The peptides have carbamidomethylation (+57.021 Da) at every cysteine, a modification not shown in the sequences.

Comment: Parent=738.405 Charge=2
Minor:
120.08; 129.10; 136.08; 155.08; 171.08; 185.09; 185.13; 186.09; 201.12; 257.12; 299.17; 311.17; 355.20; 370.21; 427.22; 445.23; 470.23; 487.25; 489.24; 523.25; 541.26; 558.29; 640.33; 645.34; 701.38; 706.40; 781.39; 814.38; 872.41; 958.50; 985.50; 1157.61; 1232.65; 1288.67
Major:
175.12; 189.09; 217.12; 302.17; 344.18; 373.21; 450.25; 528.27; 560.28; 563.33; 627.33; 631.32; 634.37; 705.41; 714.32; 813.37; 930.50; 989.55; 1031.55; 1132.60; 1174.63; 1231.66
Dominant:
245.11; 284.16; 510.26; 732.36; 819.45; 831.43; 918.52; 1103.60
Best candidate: STLANAVNAALFQR
Probability: 99%
Close rivals: none found
Mods: none
Calculated mass: 1474.7892 Da
Intensity explained: 48%
Bonds covered: 11 of 13
Order not shown by the fragments: S1-T2, F12-Q13
What each peak is: 175.12 (y1 +R), 450.25 (y3 +FQ), 563.33 (y4 +L), 634.37 (y5 +A), 705.41 (y6 +A), 819.45 (y7 +N), 918.52 (y8 +V), 989.55 (y9 +A), 1103.60 (y10 +N), 1174.63 (y11 +A), 189.09 (b2 +ST), 302.17 (b3 +L), 373.21 (b4 +A), 487.25 (b5 +N), 558.29 (b6 +A), 1157.61 (y11-NH3), 171.08 (b2-H2O), 284.16 (b3-H2O), 355.20 (b4-H2O), 541.26 (b6-NH3), 640.33 (b7-NH3), 185.13 (LA internal), 186.09 (AN internal), 257.12 (ANA internal), 299.17 (LAN internal), 370.21 (LANA internal), 120.08 (imm(F))

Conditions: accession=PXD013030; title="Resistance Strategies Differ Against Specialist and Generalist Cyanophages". Sample conditions: organism: Synechococcus; treatment: cyanophage infection. Digested with trypsin. Acquired on Q Exactive with HCD.